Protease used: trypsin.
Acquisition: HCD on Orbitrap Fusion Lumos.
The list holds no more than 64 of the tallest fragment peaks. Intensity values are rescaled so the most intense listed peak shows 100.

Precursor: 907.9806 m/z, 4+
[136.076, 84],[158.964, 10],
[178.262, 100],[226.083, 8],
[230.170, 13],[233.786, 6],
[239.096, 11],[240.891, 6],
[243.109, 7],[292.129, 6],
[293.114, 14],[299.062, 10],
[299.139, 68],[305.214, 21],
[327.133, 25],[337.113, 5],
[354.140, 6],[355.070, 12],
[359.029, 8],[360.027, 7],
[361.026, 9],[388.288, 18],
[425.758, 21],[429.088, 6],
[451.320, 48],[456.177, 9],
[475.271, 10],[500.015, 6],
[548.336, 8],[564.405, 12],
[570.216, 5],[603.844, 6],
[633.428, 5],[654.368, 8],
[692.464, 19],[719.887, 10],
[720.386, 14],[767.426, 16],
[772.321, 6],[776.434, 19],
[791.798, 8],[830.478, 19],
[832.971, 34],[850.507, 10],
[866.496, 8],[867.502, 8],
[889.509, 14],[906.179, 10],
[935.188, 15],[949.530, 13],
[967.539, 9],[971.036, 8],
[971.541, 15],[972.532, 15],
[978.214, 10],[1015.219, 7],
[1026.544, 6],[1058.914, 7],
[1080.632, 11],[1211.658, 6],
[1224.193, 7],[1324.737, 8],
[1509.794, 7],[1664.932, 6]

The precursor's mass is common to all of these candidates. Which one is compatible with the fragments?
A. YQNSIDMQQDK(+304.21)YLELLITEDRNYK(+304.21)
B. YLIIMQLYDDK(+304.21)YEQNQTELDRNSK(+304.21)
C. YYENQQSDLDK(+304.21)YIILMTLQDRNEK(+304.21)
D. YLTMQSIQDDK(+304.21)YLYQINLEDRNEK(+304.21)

Best fit: C
Matching the b and y ions to the spectrum gives 2 for A, 1 for B, 17 for C and 3 for D.

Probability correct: 99%
Identified fragments: 136.08: imm(Y), 243.11: int NQ, 293.11: int YE, 299.14: a2, 305.21: intact tag, 327.13: b2, 425.76: y4^2, 451.32: y1, 456.18: b3, 548.34: int DK(+304.21), 570.22: b4, 603.84: y7^2, 654.37: y8^2, 719.89: y9^2, 720.39: y9^2+i, 767.43: y10-18^2, 776.43: y10^2, 791.80: y14^3, 832.97: y11^2, 850.51: y4, 889.51: y12^2, 906.18: y17^3, 935.19: y18^3, 971.04: y13^2, 971.54: y13^2+i, 1664.93: y11